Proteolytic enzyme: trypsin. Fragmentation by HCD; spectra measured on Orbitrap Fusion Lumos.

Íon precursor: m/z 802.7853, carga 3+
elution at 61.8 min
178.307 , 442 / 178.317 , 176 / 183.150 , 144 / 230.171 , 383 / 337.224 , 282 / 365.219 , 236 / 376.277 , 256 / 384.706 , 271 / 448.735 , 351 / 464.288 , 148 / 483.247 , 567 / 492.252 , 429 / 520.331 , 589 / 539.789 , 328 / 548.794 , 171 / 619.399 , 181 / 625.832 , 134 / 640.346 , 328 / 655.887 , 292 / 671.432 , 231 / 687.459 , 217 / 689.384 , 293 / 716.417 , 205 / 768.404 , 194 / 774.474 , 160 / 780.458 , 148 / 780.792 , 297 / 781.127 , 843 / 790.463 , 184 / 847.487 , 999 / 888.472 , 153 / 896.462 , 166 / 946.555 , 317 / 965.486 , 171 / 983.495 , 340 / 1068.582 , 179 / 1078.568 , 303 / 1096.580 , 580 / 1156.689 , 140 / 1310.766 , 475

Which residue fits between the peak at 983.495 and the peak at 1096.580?
The match is leucine or isoleucine (L/I): gap 113.085, residue mass 113.084.

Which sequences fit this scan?
(+229.16)-C(+57.02)LHQQSLPGPLVGGNVGSK(+229.16)
Probability: 99%

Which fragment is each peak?
376.277	y_1
520.331	y_3
619.399	y_4
790.463	y_6
847.487	y_7
946.555	y_8
1156.689	y_10
1310.766	y_12
655.887	y_12^2
640.346	b_3
768.404	b_4
384.706	b_4^2
896.462	b_5
448.735	b_5^2
983.495	b_6
492.252	b_6^2
1096.580	b_7
548.794	b_7^2
625.832	b_9^2
716.417	y_5-NH3
965.486	b_6-H2O
483.247	b_6-H2O^2
1078.568	b_7-H2O
539.789	b_7-H2O^2
1068.582	a_7
365.219	LPGP internal
464.288	PGPLV internal
230.171	whole tag

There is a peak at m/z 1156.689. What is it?
The ion at m/z 1156.689 is y_10, corresponding to the last 10 residues (PLVGGNVGSK), charge 1+.